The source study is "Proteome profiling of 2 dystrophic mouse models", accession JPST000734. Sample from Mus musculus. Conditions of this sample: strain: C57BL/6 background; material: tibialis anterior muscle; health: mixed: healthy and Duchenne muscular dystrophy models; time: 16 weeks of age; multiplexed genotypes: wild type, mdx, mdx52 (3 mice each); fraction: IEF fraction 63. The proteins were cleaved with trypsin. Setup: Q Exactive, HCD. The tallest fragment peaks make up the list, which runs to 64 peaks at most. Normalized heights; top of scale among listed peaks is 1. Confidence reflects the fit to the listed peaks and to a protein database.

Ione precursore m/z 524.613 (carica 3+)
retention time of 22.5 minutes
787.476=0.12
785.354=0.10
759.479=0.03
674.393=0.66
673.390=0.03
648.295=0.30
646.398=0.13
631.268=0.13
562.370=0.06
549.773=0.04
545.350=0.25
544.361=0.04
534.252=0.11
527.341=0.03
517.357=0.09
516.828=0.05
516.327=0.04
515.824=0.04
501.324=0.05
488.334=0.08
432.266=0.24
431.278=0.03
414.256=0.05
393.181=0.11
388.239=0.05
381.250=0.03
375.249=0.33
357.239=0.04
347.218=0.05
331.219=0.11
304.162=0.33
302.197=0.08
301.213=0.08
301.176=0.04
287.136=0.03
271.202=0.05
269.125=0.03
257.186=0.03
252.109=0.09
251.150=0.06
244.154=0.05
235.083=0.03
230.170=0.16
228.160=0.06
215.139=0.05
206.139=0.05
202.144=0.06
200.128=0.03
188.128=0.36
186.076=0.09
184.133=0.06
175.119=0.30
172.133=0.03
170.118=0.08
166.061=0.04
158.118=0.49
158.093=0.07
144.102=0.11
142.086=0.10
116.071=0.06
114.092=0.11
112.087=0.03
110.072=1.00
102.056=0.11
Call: (+229.16)-TTLEIHNTEER
Confidence: firm, 99%
PTMs: a TMT 6/10/11-plex tag on the N-terminus; Chemical formula: C63[13C]4H111N18[15N]O24; Calculated mass: 1570.8154 Da; Backbone bonds with an ion: 9 of 10; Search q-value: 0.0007; Source protein: Tyrosine-protein phosphatase non-receptor type 9 (Ptpn9, O35239); Species: Mus musculus; Observed mass: 1570.817 Da; Stretches of unproven order: T8-E9
Peaks accounted for:
787.476=0.12 <b5>
785.354=0.10 <y6>
759.479=0.03 <a5>
674.393=0.66 <b4>
673.390=0.03 <unknown>
648.295=0.30 <y5>
646.398=0.13 <a4>
631.268=0.13 <y5-NH3>
562.370=0.06 <unknown>
549.773=0.04 <unknown>
545.350=0.25 <b3>
544.361=0.04 <unknown>
534.252=0.11 <y4>
527.341=0.03 <b3-H2O>
517.357=0.09 <a3>
516.828=0.05 <unknown>
516.327=0.04 <unknown>
515.824=0.04 <unknown>
501.324=0.05 <unknown>
488.334=0.08 <unknown>
432.266=0.24 <b2>
431.278=0.03 <unknown>
414.256=0.05 <b2-H2O>
393.181=0.11 <y6²⁺>
388.239=0.05 <unknown>
381.250=0.03 <unknown>
375.249=0.33 <unknown>
357.239=0.04 <unknown>
347.218=0.05 <unknown>
331.219=0.11 <b1>
304.162=0.33 <y2>
302.197=0.08 <unknown>
301.213=0.08 <unknown>
301.176=0.04 <unknown>
287.136=0.03 <y2-NH3>
271.202=0.05 <unknown>
269.125=0.03 <unknown>
257.186=0.03 <unknown>
252.109=0.09 <internal HN>
251.150=0.06 <internal IH>
244.154=0.05 <unknown>
235.083=0.03 <unknown>
230.170=0.16 <tag ion>
228.160=0.06 <unknown>
215.139=0.05 <internal TL>
206.139=0.05 <unknown>
202.144=0.06 <unknown>
200.128=0.03 <unknown>
188.128=0.36 <unknown>
186.076=0.09 <unknown>
184.133=0.06 <unknown>
175.119=0.30 <y1>
172.133=0.03 <unknown>
170.118=0.08 <unknown>
166.061=0.04 <unknown>
158.118=0.49 <unknown>
158.093=0.07 <y1-NH3>
144.102=0.11 <unknown>
142.086=0.10 <unknown>
116.071=0.06 <unknown>
114.092=0.11 <unknown>
112.087=0.03 <immonium R-NH3>
110.072=1.00 <immonium H>
102.056=0.11 <immonium E>